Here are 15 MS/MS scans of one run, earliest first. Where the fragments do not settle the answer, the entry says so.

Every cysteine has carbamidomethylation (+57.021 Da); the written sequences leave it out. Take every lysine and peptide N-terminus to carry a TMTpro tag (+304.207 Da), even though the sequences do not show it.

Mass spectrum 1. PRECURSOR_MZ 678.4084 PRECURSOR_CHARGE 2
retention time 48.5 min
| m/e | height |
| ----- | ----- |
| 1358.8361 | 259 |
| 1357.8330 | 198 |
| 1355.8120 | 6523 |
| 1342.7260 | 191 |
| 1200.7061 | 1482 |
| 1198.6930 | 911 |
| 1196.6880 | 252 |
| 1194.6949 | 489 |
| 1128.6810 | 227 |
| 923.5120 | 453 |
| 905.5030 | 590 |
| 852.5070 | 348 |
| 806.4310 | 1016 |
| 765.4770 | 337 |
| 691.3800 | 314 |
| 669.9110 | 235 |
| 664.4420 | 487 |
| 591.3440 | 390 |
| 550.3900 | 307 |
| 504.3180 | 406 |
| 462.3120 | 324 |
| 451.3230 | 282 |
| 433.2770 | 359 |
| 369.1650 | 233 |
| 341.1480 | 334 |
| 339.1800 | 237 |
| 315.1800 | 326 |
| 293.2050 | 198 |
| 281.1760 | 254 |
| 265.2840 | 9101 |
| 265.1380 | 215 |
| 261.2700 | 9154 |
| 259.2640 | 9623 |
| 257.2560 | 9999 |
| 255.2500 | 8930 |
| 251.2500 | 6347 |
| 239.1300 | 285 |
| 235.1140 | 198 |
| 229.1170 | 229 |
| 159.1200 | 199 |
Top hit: QASTNVK
P(correct): 90%
Formula: C46[13C]14H104N12[15N]4O18 | Mass error: -3.2 ppm | Backbone bonds with an ion: 6 of 6 | Order not shown by the fragments: none
Peaks accounted for: {"y(1)": 451.3230, "y(2)": 550.3900, "y(3)": 664.4420, "y(4)": 765.4770, "y(5)": 852.5070, "b(1)": 433.2770, "b(2)": 504.3180, "b(3)": 591.3440, "b(5)": 806.4310, "b(6)": 905.5030, "precursor": 1355.8120}

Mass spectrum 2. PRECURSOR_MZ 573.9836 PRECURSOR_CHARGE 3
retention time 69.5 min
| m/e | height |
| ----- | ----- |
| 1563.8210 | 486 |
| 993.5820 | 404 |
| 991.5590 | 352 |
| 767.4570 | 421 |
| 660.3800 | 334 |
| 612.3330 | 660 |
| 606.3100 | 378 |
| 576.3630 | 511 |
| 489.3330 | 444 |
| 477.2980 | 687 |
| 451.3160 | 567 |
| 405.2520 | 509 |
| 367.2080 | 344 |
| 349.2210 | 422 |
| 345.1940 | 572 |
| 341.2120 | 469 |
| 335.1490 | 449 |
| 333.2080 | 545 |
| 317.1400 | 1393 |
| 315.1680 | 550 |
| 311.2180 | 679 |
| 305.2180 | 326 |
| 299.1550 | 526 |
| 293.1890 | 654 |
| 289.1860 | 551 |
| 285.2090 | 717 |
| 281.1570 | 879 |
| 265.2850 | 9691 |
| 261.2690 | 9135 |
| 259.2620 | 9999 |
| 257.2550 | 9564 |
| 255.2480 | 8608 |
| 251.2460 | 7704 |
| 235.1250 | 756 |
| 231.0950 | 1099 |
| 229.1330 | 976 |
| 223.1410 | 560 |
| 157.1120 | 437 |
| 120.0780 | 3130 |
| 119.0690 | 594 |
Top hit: TAVFDDCRK
P(correct): 90%
Formula: C62[13C]14H124N16[15N]4O22S | Mass error: +1.1 ppm | Backbone bonds with an ion: 4 of 8 | Order not shown by the fragments: T1-A2, F4-D6, C7-R8
Peaks accounted for: {"y(1)": 451.3160, "y(3)": 767.4570, "b(2)": 477.2980, "b(3)": 576.3630, "imm. F": 120.0780}

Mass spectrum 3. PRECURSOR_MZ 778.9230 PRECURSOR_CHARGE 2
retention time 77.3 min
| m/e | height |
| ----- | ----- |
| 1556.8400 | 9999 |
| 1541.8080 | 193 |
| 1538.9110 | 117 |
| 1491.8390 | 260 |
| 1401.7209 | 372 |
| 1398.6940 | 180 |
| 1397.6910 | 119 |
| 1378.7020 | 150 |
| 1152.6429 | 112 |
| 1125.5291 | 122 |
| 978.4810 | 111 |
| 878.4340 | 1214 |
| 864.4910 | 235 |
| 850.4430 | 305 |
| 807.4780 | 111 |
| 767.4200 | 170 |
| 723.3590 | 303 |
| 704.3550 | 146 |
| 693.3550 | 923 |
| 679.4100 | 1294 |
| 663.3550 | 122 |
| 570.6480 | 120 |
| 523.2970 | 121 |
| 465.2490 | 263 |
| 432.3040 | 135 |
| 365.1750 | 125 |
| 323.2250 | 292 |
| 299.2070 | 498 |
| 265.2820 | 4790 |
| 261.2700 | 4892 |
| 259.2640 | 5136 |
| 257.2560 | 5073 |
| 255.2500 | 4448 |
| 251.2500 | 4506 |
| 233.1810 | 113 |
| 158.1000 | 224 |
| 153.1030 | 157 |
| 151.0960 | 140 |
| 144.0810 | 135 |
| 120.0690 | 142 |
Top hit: CLDGQPMK
P(correct): 90%
Formula: C54[13C]14H115N13[15N]4O19S2 | Mass error: -2.1 ppm | Backbone bonds with an ion: 4 of 7 | Order not shown by the fragments: L2-D3, P6-K8
Peaks accounted for: {"y(3)": 679.4100, "y(4)": 807.4780, "y(5)": 864.4910, "b(1)": 465.2490, "b(3)": 693.3550, "b(5)": 878.4340, "a(5)": 850.4430, "precursor": 1556.8400}

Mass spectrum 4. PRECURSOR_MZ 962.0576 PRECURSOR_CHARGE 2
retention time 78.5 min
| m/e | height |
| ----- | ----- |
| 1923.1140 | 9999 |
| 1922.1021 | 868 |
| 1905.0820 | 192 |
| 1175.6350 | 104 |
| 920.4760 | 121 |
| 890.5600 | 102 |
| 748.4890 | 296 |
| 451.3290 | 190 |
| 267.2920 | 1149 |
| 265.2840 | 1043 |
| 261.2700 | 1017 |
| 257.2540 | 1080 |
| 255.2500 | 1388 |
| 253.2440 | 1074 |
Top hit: TGNQQSIAAPTVK
P(correct): 90%
Formula: C71[13C]14H145N19[15N]4O26 | Mass error: -3.9 ppm | Backbone bonds with an ion: 3 of 12 | Order not shown by the fragments: T1-S6, P10-K13
Peaks accounted for: {"y(4)": 748.4890, "y(6)": 890.5600, "b(6)": 920.4760, "b(9)": 1175.6350, "precursor": 1923.1140}

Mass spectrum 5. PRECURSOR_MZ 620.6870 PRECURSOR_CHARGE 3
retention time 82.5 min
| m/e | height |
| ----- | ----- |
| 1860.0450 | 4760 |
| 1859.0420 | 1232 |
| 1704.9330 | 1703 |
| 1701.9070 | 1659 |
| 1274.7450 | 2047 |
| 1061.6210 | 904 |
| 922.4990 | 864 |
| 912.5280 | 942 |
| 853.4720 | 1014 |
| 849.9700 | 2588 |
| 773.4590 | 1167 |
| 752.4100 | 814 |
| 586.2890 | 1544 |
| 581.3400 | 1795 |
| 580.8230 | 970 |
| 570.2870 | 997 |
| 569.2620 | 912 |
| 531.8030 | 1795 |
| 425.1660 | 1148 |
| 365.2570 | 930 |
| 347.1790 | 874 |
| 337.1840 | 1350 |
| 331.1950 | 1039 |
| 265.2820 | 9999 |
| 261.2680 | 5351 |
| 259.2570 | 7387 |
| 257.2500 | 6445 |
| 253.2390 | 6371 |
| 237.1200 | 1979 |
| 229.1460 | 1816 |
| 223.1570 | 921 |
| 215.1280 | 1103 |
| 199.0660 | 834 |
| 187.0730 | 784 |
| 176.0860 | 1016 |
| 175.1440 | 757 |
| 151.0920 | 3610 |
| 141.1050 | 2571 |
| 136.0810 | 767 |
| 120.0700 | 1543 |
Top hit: RAGVTCIVLPAENR
P(correct): 60%
Peaks accounted for: {"y(5)": 586.2890, "b(7)++": 531.8030, "b(8)++": 581.3400, "b(9)": 1274.7450, "y(5)-NH3": 569.2620, "precursor": 1860.0450}

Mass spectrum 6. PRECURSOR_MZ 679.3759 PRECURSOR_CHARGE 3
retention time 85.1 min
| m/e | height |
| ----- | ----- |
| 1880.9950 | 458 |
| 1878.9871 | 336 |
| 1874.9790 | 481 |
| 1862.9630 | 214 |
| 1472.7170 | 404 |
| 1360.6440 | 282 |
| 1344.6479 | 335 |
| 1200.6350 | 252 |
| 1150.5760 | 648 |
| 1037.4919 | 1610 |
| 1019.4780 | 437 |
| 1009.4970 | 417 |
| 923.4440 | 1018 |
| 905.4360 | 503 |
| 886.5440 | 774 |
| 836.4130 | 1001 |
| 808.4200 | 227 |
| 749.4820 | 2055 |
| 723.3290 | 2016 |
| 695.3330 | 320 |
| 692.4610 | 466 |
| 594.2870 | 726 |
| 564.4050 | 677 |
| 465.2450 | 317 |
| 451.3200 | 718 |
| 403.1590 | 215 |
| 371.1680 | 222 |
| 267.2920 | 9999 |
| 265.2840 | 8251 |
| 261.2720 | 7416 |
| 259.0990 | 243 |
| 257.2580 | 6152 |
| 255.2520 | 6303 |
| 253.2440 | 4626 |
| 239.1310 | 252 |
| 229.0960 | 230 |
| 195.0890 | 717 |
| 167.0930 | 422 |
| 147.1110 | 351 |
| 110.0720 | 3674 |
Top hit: CEELSNLHGQLK
P(correct): 99%
Formula: C75[13C]14H148N20[15N]4O27S | Mass error: +2.0 ppm | Backbone bonds with an ion: 11 of 11 | Order not shown by the fragments: none
Peaks accounted for: {"y(1)": 451.3200, "y(2)": 564.4050, "y(3)": 692.4610, "y(4)": 749.4820, "y(5)": 886.5440, "b(1)": 465.2450, "b(2)": 594.2870, "b(3)": 723.3290, "b(4)": 836.4130, "b(5)": 923.4440, "b(6)": 1037.4919, "b(7)": 1150.5760, "b(9)": 1344.6479, "b(10)": 1472.7170, "b(5)-H2O": 905.4360, "b(6)-H2O": 1019.4780, "a(3)": 695.3330, "a(4)": 808.4200, "a(6)": 1009.4970, "imm. H": 110.0720}

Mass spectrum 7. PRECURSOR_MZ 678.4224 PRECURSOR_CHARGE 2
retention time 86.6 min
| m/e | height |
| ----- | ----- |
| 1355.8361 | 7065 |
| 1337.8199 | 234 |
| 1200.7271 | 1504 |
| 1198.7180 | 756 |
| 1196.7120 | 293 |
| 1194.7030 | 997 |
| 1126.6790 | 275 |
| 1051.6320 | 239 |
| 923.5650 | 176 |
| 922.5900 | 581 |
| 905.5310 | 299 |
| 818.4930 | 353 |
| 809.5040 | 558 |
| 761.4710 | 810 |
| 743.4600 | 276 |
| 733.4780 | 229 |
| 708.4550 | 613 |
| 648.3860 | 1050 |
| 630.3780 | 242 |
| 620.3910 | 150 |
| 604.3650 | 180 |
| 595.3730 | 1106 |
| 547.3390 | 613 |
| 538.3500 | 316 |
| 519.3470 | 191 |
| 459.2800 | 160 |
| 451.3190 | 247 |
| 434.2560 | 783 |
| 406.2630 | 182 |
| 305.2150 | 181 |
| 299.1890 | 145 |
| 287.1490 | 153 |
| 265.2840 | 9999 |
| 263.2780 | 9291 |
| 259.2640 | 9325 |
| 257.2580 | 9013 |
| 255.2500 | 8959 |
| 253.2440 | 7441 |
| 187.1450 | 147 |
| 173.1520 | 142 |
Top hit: ELTIGSK
P(correct): 90%
Formula: C48[13C]14H108N10[15N]4O18 | Mass error: -1.1 ppm | Backbone bonds with an ion: 6 of 6 | Order not shown by the fragments: none
Peaks accounted for: {"y(1)": 451.3190, "y(2)": 538.3500, "y(3)": 595.3730, "y(4)": 708.4550, "y(5)": 809.5040, "y(6)": 922.5900, "b(1)": 434.2560, "b(2)": 547.3390, "b(3)": 648.3860, "b(4)": 761.4710, "b(5)": 818.4930, "b(6)": 905.5310, "b(3)-H2O": 630.3780, "b(4)-H2O": 743.4600, "a(1)": 406.2630, "a(2)": 519.3470, "a(3)": 620.3910, "a(4)": 733.4780, "precursor": 1355.8361, "whole tag": 305.2150}

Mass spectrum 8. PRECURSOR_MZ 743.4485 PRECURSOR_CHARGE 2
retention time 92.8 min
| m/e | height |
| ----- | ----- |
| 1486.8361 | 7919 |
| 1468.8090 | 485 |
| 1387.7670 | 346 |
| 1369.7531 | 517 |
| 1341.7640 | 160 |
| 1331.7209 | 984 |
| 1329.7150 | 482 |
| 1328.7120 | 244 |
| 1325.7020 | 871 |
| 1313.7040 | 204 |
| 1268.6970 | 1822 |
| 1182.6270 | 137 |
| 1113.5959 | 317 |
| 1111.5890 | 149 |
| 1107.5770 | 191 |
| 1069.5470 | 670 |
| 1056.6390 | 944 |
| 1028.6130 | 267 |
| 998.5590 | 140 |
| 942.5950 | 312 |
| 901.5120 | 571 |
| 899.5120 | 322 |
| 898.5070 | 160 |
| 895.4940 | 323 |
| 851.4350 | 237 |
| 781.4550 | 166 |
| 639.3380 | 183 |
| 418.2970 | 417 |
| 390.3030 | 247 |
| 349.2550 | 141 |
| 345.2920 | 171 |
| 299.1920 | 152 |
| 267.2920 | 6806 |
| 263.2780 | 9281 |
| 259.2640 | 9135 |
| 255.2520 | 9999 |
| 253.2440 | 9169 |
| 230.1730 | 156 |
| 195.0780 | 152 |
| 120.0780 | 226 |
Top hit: VFQEVQK
P(correct): 60%
Other possibilities: LPARELSAPAR as its M+1 isotope (confidence 10%)
Another sequence also explains some of the peaks.
Peaks accounted for, assuming the first: {"imm. F": 120.0780}

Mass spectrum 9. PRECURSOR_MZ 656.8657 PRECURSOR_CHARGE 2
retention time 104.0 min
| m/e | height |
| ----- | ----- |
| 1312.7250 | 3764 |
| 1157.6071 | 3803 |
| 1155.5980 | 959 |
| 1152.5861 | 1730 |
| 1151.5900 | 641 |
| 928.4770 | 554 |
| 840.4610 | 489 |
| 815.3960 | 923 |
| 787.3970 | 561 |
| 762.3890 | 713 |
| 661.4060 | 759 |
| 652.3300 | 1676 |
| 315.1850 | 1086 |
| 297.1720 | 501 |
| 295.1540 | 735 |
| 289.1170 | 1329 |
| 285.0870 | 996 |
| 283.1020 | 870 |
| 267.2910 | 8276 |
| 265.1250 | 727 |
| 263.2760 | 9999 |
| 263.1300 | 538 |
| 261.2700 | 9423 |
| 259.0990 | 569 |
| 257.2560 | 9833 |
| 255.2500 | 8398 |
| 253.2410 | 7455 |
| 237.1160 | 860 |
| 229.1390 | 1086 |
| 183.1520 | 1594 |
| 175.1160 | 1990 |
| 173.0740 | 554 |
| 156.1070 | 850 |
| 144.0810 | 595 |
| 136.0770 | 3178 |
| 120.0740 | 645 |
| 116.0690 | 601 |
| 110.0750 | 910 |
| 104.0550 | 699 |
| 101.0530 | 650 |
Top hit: SMEYLPLR
P(correct): 90%
Formula: C53[13C]7H98N12[15N]2O16S | Mass error: -1.0 ppm | Backbone bonds with an ion: 4 of 7 | Order not shown by the fragments: S1-E3, P6-L7
Peaks accounted for: {"y(1)": 175.1160, "y(5)": 661.4060, "b(3)": 652.3300, "b(4)": 815.3960, "b(5)": 928.4770, "a(4)": 787.3970, "precursor": 1312.7250, "imm. M": 104.0550, "imm. Y": 136.0770}

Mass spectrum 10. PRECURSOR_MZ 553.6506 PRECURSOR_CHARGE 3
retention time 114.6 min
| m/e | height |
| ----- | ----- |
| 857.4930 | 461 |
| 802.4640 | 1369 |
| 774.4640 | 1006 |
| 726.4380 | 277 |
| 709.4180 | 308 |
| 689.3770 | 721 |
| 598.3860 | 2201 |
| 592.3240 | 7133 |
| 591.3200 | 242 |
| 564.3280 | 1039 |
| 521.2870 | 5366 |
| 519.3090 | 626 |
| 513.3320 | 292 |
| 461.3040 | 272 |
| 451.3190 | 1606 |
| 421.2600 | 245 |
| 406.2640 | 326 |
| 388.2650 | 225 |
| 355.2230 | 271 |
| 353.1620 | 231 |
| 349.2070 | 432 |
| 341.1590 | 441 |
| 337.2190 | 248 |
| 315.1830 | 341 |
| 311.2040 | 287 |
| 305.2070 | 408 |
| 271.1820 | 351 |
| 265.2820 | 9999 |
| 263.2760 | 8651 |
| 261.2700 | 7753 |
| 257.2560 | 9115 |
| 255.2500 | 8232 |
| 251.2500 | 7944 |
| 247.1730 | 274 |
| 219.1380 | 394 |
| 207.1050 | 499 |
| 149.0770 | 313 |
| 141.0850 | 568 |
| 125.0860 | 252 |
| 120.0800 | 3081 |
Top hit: TDAPLMQFK
P(correct): 99%
Formula: C63[13C]14H125N13[15N]4O20S | Mass error: -3.5 ppm | Backbone bonds with an ion: 8 of 8 | Order not shown by the fragments: none
Peaks accounted for: {"y(1)": 451.3190, "y(2)": 598.3860, "y(3)": 726.4380, "y(4)": 857.4930, "b(1)": 406.2640, "b(2)": 521.2870, "b(3)": 592.3240, "b(4)": 689.3770, "b(5)": 802.4640, "y(3)-NH3": 709.4180, "a(3)": 564.3280, "a(5)": 774.4640, "imm. F": 120.0800}

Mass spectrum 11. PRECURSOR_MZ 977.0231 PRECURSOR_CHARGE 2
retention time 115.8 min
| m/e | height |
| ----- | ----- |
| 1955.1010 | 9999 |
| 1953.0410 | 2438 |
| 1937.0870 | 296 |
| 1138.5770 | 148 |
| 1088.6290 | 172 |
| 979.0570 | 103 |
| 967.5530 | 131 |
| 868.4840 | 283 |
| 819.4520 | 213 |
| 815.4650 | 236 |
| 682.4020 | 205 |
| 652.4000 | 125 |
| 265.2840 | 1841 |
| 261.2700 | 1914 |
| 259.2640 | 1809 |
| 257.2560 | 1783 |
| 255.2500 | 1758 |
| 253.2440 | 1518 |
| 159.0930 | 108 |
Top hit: FSIYPPAPGQESSLR
P(correct): 60%
Peaks accounted for: {"y(11)": 1138.5770, "b(3)": 652.4000, "b(4)": 815.4650, "precursor": 1953.0410}

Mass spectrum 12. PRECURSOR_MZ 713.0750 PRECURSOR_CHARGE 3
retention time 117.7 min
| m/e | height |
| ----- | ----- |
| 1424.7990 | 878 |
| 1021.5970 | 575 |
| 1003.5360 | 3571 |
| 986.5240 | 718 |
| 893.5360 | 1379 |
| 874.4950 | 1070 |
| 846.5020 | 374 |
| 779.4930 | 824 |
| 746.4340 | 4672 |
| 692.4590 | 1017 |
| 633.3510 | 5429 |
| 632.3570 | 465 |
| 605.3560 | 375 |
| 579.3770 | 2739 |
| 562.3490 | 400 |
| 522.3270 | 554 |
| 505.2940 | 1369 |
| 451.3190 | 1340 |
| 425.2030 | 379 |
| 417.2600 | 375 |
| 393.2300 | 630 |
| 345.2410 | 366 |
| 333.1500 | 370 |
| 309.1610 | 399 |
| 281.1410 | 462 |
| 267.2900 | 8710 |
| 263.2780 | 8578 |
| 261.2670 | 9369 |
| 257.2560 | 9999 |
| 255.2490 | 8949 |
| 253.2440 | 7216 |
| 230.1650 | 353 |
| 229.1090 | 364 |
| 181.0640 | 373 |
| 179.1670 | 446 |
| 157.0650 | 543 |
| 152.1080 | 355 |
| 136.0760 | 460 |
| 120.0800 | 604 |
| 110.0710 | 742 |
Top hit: AEQLQELQNSLQK
P(correct): 99%
Formula: C80[13C]14H159N21[15N]4O30 | Mass error: -0.2 ppm | Backbone bonds with an ion: 11 of 12 | Order not shown by the fragments: A1-E2
Peaks accounted for: {"y(1)": 451.3190, "y(2)": 579.3770, "y(3)": 692.4590, "y(4)": 779.4930, "y(5)": 893.5360, "y(6)": 1021.5970, "b(2)": 505.2940, "b(3)": 633.3510, "b(4)": 746.4340, "b(5)": 874.4950, "b(6)": 1003.5360, "y(2)-NH3": 562.3490, "a(3)": 605.3560, "a(5)": 846.5020}

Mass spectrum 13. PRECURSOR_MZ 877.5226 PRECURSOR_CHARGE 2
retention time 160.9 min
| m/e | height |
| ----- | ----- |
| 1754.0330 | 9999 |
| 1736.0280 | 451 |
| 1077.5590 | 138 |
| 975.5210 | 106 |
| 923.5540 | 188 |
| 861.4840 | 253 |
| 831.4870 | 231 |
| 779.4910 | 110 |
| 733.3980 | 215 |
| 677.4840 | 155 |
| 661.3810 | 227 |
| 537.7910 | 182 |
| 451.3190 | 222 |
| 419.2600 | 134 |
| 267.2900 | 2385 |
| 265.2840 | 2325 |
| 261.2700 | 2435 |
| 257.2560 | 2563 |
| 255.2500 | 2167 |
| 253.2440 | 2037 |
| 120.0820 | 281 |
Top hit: NLEGIMDILK
P(correct): 90%
Formula: C66[13C]14H138N14[15N]4O22S | Mass error: +0.1 ppm | Backbone bonds with an ion: 5 of 9 | Order not shown by the fragments: L2-E3, G4-I5, M6-D7
Peaks accounted for: {"y(1)": 451.3190, "y(3)": 677.4840, "y(5)": 923.5540, "b(1)": 419.2600, "b(3)": 661.3810, "b(5)": 831.4870, "b(7)": 1077.5590, "precursor": 1754.0330}

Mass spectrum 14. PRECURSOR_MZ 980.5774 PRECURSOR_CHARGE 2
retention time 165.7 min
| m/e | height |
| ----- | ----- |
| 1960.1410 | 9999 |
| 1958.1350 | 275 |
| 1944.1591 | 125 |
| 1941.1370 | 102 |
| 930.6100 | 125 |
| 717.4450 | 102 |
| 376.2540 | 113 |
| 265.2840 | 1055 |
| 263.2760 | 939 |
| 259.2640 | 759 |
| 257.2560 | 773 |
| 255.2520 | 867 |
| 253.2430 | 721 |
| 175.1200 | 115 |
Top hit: ALVEVLGPYEPLLSR
P(correct): 60%
Peaks accounted for: {"y(1)": 175.1200, "b(1)": 376.2540, "b(4)": 717.4450, "precursor": 1960.1410}

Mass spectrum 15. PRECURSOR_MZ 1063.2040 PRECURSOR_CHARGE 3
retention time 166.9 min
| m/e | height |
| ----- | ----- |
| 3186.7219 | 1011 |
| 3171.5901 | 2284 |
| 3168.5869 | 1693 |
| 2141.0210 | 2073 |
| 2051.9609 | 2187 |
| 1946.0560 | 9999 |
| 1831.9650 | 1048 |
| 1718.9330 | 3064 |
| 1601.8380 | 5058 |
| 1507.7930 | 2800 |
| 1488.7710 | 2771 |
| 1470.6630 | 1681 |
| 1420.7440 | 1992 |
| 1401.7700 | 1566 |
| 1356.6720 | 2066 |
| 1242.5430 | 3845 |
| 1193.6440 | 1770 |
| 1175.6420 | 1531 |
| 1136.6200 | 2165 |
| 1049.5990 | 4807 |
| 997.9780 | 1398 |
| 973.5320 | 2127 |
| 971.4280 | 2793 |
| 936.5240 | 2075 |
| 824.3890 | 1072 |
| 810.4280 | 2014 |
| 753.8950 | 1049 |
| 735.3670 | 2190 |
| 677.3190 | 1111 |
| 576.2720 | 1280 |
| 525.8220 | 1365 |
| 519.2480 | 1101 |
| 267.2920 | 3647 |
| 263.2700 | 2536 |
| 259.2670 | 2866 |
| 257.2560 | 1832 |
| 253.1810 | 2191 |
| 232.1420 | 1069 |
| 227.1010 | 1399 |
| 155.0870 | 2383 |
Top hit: LFENQLSGPESLVNIGDVM(ox)FTGTADGR
P(correct): 90%
Formula: C132[13C]7H220N34[15N]2O47S | Mass error: +2.3 ppm | Backbone bonds with an ion: 12 of 26 | Order not shown by the fragments: L1-Q5, P9-V13, N14-I15, G16-V18, T23-D25, G26-R27
Peaks accounted for: {"y(2)": 232.1420, "y(5)": 519.2480, "y(6)": 576.2720, "y(7)": 677.3190, "y(8)": 824.3890, "y(9)": 971.4280, "y(12)": 1242.5430, "y(19)++": 997.9780, "y(20)": 2051.9609, "b(5)": 936.5240, "b(6)": 1049.5990, "b(7)": 1136.6200, "b(8)": 1193.6440, "b(13)": 1718.9330, "b(15)": 1946.0560, "b(8)-H2O": 1175.6420, "b(11)-H2O": 1488.7710, "b(12)-H2O": 1601.8380, "int. PE": 227.1010}

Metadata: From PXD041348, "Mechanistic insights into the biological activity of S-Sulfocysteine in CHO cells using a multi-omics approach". The sample material stems from Cricetulus griseus. Cell pellets lysed in RIPA, reduced/alkylated, on-bead trypsin digestion (KingFisher), TMTpro 16plex labeling, mixed, high-pH reversed-phase fractionation; nanoLC on Aurora C18 column with timsTOF Pro in DDA-PASEF positive mode. The sample: run type: fraction series; strain: CHO-K1 GS; material: cells; extract: tryptic peptides, high pH reversed-phase fraction; fraction: fraction 3. Enzymatic digestion was performed using trypsin. The measurements were made on timsTOF Pro.